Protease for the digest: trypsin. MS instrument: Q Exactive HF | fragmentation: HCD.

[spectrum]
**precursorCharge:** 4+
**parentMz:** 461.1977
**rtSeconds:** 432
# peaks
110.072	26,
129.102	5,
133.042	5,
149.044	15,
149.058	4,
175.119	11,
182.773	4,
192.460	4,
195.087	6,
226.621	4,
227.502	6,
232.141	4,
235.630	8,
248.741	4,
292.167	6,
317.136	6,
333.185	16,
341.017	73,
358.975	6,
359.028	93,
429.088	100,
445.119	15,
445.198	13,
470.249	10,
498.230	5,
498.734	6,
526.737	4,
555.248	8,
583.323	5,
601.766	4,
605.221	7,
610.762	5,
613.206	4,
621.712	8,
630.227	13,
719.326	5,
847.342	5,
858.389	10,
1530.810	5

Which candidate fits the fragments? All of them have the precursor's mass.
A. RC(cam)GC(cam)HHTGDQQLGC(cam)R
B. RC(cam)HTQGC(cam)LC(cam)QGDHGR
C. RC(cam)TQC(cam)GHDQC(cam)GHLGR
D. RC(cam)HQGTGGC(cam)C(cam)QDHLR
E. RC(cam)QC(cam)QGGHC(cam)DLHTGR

Best fit: E
The counts of b and y ions that match are 2 for A, 4 for B, 3 for C, 2 for D and 16 for E.

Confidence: near certain
Peaks accounted for: 175.119 y_1, 232.141 y_2, 333.185 y_3, 470.249 y_4, 235.630 y_4^2, 583.323 y_5, 292.167 y_5^2, 858.389 y_7, 498.230 y_8^2, 526.737 y_9^2, 555.248 y_10^2, 317.136 b_2, 445.198 b_3, 605.221 b_4, 847.342 b_7, 630.227 b_10^2, 226.621 y_4-18^2, 610.762 y_11-17^2, 621.712 b_10-17^2, 110.072 imm H, 133.042 imm C(cam)